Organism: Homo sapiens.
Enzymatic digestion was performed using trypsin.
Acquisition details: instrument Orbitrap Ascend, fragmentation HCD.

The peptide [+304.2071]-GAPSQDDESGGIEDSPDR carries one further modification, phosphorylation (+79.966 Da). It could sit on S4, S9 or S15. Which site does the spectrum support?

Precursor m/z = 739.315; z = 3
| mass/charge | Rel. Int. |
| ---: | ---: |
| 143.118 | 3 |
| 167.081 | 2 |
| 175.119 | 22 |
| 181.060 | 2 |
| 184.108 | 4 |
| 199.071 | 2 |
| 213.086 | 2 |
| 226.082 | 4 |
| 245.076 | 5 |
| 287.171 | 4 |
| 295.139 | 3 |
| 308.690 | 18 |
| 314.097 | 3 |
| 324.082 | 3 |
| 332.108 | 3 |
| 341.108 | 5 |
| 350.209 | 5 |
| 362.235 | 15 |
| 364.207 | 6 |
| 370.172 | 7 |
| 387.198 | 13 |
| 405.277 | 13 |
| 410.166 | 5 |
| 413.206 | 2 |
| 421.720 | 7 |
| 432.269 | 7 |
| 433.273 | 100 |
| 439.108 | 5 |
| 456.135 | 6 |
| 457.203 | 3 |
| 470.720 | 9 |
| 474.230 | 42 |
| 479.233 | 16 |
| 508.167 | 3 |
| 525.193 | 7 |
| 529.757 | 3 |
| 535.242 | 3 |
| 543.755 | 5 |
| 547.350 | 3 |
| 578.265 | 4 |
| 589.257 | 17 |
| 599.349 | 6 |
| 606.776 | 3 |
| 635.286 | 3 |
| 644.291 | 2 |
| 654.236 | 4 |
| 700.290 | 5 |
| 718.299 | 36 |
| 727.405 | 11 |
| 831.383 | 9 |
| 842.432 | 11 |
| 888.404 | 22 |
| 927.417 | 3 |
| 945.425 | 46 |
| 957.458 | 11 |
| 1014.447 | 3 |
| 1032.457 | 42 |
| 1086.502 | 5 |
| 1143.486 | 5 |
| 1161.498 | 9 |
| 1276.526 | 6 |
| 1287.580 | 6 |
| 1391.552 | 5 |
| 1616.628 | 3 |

Position of the modification: S4. Written out: [+304.2071]-GAPS[+79.9663]QDDESGGIEDSPDR. Take y10 at 1032.457, y11 at 1161.498 and y12 at 1276.526: this evidence fits S4 and not S9. The evidence from y4 at 474.230, y9 at 945.425 and y10 at 1032.457 fits S4 and not S15.

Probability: 99%
Ion assignments:
mz,ion
175.119,y1
387.198,y3
474.230,y4
589.257,y5
718.299,y6
831.383,y7
888.404,y8
945.425,y9
1032.457,y10
1161.498,y11
1276.526,y12
1391.552,y13
362.235,b1
433.273,b2
370.172,y3-NH3
457.203,y4-NH3
700.290,y6-H2O
927.417,y9-H2O
1014.447,y10-H2O
1143.486,y11-H2O
599.349,b4-H3PO4
727.405,b5-H3PO4
842.432,b6-H3PO4
957.458,b7-H3PO4
1086.502,b8-H3PO4
1287.580,b11-H3PO4
405.277,a2
213.086,PD internal
245.076,DE internal
314.097,DES-H2O internal
332.108,DES internal